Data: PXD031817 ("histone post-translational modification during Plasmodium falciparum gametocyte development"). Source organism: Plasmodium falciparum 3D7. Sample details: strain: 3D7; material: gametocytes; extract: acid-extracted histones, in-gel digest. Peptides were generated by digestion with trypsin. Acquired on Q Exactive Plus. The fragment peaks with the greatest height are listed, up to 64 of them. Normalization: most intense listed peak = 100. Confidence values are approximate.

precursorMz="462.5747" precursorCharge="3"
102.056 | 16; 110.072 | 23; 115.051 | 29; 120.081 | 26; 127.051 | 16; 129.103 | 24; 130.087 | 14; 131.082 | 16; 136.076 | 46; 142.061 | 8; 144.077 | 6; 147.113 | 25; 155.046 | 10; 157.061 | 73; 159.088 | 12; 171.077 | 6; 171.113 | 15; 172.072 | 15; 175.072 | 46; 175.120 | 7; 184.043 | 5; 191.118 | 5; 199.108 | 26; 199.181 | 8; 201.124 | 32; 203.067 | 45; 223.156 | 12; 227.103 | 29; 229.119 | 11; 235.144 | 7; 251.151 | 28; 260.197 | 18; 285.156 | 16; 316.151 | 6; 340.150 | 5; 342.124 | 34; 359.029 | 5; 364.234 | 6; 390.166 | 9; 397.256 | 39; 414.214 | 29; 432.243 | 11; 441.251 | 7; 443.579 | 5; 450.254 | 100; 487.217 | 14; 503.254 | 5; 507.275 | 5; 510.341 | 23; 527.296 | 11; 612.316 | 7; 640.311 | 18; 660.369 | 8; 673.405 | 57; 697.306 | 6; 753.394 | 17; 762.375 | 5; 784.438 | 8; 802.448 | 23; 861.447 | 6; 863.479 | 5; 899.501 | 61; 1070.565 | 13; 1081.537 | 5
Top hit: SDIGNPEYIHIK
How sure: firm
Close rivals: nothing close
Monoisotopic mass: 1384.6987 Da
Error: +2.6 ppm
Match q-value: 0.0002
Observed mass: 1384.702 Da
Fragment annotation: 102.056 -> imm(E); 110.072 -> imm(H); 129.103 -> y1-H2O; 130.087 -> y1-NH3; 136.076 -> imm(Y); 144.077 -> GN-CO internal; 147.113 -> y1; 171.113 -> IG internal; 172.072 -> GN internal; 175.072 -> a2; 199.108 -> PE-CO internal; 201.124 -> DI-CO internal; 203.067 -> b2; 223.156 -> IH-CO internal; 227.103 -> PE internal; 229.119 -> DI internal; 251.151 -> IH internal; 260.197 -> y2; 285.156 -> IGN internal; 316.151 -> b3; 364.234 -> IHI internal; 390.166 -> PEY internal; 397.256 -> y3; 414.214 -> YIH internal; 441.251 -> y7-H2O 2+; 450.254 -> y7 2+; 487.217 -> b5; 503.254 -> PEYI internal; 507.275 -> y8 2+; 510.341 -> y4; 527.296 -> YIHI internal; 640.311 -> PEYIH internal; 673.405 -> y5; 753.394 -> PEYIHI internal; 784.438 -> y6-H2O; 802.448 -> y6; 899.501 -> y7; 1070.565 -> y9